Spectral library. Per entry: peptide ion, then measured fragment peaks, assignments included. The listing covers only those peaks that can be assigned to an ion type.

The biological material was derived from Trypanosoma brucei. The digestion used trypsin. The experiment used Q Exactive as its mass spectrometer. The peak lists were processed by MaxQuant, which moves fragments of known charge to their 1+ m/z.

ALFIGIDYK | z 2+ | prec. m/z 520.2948
120.08: 100 "immonium F"
129.10: 23 "y1-H2O"
130.09: 11 "y1-NH3"
136.08: 19 "immonium Y"
147.11: 23 "y1"
157.13: 94 "a2"
185.13: 46 "b2"
286.14: 15 "internal-GID"
292.17: 4 "y2-H2O"
310.18: 50 "y2"
318.18: 9 "internal-FIG"
332.20: 15 "b3"
399.22: 4 "internal-IGID"
425.20: 21 "y3"
449.20: 3 "internal-GIDY"
595.31: 79 "y5"
708.39: 39 "y6"
855.46: 52 "y7"
Probability: 0.99

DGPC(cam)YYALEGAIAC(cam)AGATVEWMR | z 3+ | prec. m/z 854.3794
102.06: 6 "immonium E"
133.04: 16 "immonium C(cam)"
136.08: 11 "immonium Y"
157.13: 10 "internal-AL-CO"
175.12: 20 "y1"
185.13: 13 "internal-AL"
204.08: 5 "internal-AC(cam)-CO"
232.07: 10 "internal-AC(cam)"
242.15: 4 "internal-GAI"
289.10: 6 "internal-C(cam)AG"
306.16: 7 "y2"
430.14: 6 "b4"
492.24: 19 "y3"
593.20: 7 "b5"
621.28: 23 "y4"
720.35: 19 "y5"
821.40: 42 "y6"
827.30: 18 "b7"
892.44: 23 "y7"
931.44: 8 "y8-H2O"
940.39: 15 "b8"
949.46: 100 "y8"
1020.49: 60 "y9"
1069.42: 7 "b9"
1126.45: 19 "b10"
1180.52: 59 "y10"
1197.49: 11 "b11"
1198.49: 15 "b11 isotope"
1251.57: 42 "y11"
1364.64: 9 "y12"
Probability: 0.99

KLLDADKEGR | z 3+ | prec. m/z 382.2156
102.06: 48 "immonium E"
112.09: 14 "immonium R-NH3"
158.09: 22 "y1-NH3"
169.13: 6 "b3-H2O++"
175.12: 100 "y1"
232.14: 20 "y2"
245.14: 6 "y4++"
338.18: 14 "y6++"
361.18: 42 "y3"
452.23: 20 "y8++"
489.28: 30 "y4"
499.77: 10 "y9-H2O++"
675.34: 24 "y6"
790.37: 37 "y7"
Probability: 0.99